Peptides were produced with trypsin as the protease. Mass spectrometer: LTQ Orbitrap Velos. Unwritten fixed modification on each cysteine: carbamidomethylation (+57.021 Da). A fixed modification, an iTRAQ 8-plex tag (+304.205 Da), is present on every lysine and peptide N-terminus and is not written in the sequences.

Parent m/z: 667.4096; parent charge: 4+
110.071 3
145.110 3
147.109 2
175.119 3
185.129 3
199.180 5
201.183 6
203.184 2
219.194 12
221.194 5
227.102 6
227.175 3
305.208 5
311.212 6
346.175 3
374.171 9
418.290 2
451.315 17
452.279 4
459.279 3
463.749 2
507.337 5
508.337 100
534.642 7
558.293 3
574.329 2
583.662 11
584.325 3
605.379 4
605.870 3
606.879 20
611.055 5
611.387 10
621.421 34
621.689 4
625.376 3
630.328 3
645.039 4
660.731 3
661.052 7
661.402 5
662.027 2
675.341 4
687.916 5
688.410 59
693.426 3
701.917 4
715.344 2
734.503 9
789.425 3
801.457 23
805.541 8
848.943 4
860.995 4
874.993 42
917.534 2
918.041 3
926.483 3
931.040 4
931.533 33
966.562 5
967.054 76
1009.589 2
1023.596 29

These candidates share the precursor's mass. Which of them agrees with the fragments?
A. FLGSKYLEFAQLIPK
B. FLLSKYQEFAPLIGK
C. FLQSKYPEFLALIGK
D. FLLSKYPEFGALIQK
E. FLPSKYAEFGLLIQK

Option C, FLQSKYPEFLALIGK. Count the b and y ions that match: 3 for A, 8 for B, 15 for C, 4 for D and 5 for E.

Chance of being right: 99%
Matched peaks: internal LA = 185.129, internal LI-CO = 199.180, internal PE = 227.102, internal LI = 227.175, y3^2 = 311.212, internal PEF = 374.171, y1 = 451.315, b1 = 452.279, y2 = 508.337, internal PEFLA = 558.293, b5^2 = 606.879, y3 = 621.421, b6^2 = 688.410, b3 = 693.426, y4 = 734.503, b8^2 = 801.457, y5 = 805.541, b9^2 = 874.993, b10^2 = 931.533, b11^2 = 967.054, b12^2 = 1023.596